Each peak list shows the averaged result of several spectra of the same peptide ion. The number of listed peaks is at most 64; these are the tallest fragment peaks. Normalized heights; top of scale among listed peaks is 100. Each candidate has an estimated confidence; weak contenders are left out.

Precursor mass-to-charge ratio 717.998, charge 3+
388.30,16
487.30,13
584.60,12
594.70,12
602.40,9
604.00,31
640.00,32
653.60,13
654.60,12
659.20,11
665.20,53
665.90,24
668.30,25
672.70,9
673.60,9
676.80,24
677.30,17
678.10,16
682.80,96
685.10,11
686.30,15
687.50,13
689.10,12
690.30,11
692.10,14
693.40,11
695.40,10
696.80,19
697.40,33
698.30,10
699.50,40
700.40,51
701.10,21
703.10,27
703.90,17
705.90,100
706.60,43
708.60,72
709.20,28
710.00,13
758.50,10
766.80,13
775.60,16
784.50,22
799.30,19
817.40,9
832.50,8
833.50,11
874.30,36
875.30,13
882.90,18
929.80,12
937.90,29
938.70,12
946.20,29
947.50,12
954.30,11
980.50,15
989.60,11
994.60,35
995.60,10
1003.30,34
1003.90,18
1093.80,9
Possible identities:
1. HNGYITLM(+15.99)C(+57.02)GDGTNDVGALK 99%
Chemical formula: C89H142N26O32S2
Matched intensity: 23%
Explained peaks:
388.30	y(4)
487.30	y(5)
602.40	y(6)
604.00	y(12)++
640.00	b(11)++
677.30	y(13)++
686.30	b(6)
784.50	y(15)++
799.30	b(7)
817.40	y(8)
833.50	b(15)++
874.30	y(9)
875.30	y(9) M+1
882.90	b(16)++
946.20	b(8)
1003.30	b(19)++

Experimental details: Derived from Schizosaccharomyces pombe. Frag. method: CID. The fragment scans are low resolution (about ±0.5 m/z).